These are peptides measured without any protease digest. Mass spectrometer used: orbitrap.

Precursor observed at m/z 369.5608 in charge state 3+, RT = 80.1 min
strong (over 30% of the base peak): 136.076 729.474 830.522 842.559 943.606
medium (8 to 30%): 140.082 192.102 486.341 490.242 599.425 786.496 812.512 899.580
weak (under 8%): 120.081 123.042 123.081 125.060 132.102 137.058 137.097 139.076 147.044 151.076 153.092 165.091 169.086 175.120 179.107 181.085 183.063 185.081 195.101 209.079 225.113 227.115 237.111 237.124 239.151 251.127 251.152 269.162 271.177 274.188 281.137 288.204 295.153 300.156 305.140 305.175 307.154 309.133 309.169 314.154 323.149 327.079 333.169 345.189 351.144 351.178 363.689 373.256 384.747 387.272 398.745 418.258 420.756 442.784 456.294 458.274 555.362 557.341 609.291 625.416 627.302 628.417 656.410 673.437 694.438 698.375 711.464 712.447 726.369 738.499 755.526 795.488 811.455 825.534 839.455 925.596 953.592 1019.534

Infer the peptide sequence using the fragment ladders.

The precursor has m/z 369.5608 and charge 3+, which gives a neutral mass of 1105.661 Da.

With water plus a proton (19.018) as the starting point, the y ladder from the C-terminus reads:
y1 132.102: +113.084 = L/I
y2 288.204: +156.102 = R
y3 387.272: +99.068 = V
y4 486.341: +99.069 = V
y5 599.425: +113.084 = L/I
y6 755.526: +156.101 = R
y7 842.559: +87.033 = S
y8 943.606: +101.047 = T
Beyond the last y ion, up to the whole peptide (MH+): 163.06 = Y

The spectrum is assigned to YTSRIVVRL, calculated mass 1105.661 Da. Note that the steps do not separate L from I.

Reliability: very high
Fragment matches:
* 132.102 = y(1)
* 136.076 = imm(Y)
* 237.124 = a(2)
* 271.177 = y(2)-NH3
* 288.204 = y(2)
* 345.189 = int. TSR
* 387.272 = y(3)
* 456.294 = int. SRIV
* 458.274 = int. TSRI
* 486.341 = y(4)
* 490.242 = b(4)-H2O
* 599.425 = y(5)
* 738.499 = y(6)-NH3
* 755.526 = y(6)
* 825.534 = y(7)-NH3
* 842.559 = y(7)
* 925.596 = y(8)-H2O
* 943.606 = y(8)